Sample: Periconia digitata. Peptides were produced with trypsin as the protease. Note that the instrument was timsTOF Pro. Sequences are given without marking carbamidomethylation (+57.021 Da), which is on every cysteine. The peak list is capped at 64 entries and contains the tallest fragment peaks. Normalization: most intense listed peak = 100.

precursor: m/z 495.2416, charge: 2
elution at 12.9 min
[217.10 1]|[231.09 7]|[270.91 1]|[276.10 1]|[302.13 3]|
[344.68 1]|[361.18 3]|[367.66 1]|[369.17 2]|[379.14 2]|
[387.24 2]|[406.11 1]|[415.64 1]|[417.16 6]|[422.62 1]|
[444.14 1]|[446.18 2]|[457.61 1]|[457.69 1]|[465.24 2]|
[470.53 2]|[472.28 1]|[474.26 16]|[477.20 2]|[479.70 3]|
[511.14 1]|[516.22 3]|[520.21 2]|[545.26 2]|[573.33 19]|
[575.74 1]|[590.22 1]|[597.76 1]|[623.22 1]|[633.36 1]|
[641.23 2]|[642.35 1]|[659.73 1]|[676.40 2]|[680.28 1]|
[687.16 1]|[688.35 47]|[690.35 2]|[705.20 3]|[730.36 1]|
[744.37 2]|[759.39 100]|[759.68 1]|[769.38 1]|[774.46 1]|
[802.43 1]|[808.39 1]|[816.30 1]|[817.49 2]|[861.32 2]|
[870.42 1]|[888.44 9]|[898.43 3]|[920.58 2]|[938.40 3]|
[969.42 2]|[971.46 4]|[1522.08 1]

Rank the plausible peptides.
TEADVIEGR (99%)

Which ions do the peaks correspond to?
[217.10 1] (unassigned)|[231.09 7] (b2)|[270.91 1] (unassigned)|[276.10 1] (unassigned)|[302.13 3] (b3)|
[344.68 1] (y6²⁺)|[361.18 3] (y3)|[367.66 1] (unassigned)|[369.17 2] (unassigned)|[379.14 2] (unassigned)|
[387.24 2] (unassigned)|[406.11 1] (unassigned)|[415.64 1] (unassigned)|[417.16 6] (b4)|[422.62 1] (unassigned)|
[444.14 1] (unassigned)|[446.18 2] (unassigned)|[457.61 1] (unassigned)|[457.69 1] (unassigned)|[465.24 2] (unassigned)|
[470.53 2] (unassigned)|[472.28 1] (unassigned)|[474.26 16] (y4)|[477.20 2] (unassigned)|[479.70 3] (unassigned)|
[511.14 1] (unassigned)|[516.22 3] (b5)|[520.21 2] (unassigned)|[545.26 2] (unassigned)|[573.33 19] (y5)|
[575.74 1] (unassigned)|[590.22 1] (unassigned)|[597.76 1] (unassigned)|[623.22 1] (unassigned)|[633.36 1] (unassigned)|
[641.23 2] (unassigned)|[642.35 1] (unassigned)|[659.73 1] (unassigned)|[676.40 2] (unassigned)|[680.28 1] (unassigned)|
[687.16 1] (unassigned)|[688.35 47] (y6)|[690.35 2] (unassigned)|[705.20 3] (unassigned)|[730.36 1] (unassigned)|
[744.37 2] (unassigned)|[759.39 100] (y7)|[759.68 1] (unassigned)|[769.38 1] (unassigned)|[774.46 1] (unassigned)|
[802.43 1] (unassigned)|[808.39 1] (unassigned)|[816.30 1] (unassigned)|[817.49 2] (unassigned)|[861.32 2] (unassigned)|
[870.42 1] (y8-H2O)|[888.44 9] (y8)|[898.43 3] (unassigned)|[920.58 2] (unassigned)|[938.40 3] (unassigned)|
[969.42 2] (unassigned)|[971.46 4] (unassigned)|[1522.08 1] (unassigned)